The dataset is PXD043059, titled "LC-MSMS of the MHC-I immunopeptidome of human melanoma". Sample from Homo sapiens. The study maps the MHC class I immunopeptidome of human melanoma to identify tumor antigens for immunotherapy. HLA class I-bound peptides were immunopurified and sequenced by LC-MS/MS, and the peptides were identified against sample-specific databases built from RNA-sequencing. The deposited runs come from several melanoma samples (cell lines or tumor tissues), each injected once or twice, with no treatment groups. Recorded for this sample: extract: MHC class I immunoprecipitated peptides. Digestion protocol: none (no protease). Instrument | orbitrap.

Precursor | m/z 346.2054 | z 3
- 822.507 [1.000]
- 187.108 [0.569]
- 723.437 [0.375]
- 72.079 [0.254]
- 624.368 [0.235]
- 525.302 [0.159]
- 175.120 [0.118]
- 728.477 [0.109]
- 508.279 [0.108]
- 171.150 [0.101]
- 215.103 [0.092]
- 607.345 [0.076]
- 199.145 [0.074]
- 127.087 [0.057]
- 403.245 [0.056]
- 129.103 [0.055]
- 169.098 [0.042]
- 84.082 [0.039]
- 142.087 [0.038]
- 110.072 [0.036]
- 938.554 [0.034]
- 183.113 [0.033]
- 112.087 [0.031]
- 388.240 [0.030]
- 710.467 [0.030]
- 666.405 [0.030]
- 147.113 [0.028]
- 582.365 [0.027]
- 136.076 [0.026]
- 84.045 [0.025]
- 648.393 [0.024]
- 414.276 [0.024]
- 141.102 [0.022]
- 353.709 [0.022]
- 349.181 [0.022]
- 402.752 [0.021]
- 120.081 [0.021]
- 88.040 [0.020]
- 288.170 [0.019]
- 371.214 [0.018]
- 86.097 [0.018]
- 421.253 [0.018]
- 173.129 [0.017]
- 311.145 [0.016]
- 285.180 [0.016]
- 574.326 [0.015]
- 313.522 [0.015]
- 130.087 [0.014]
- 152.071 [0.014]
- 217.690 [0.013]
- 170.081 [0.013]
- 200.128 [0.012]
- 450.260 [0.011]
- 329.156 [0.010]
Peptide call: DVVVVHGRR (prob. 99%)
Modifications: none
Chemical formula: C44H77N17O12
Calculated mass: 1035.5938 Da
Matched intensity: 79%
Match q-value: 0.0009
Fragment ions: imm(V) at 72.079; a1 at 88.040; imm(H) at 110.072; imm(R-NH3) at 112.087; internal VV-CO at 171.150; y1 at 175.120; a2 at 187.108; internal VV at 199.145; b2 at 215.103; y6-NH3²⁺ at 353.709; y3-NH3 at 371.214; y3 at 388.240; y7-NH3²⁺ at 403.245; internal VHGR at 450.260; y4-NH3 at 508.279; y4 at 525.302; y5-NH3 at 607.345; y5 at 624.368; y6 at 723.437; y7 at 822.507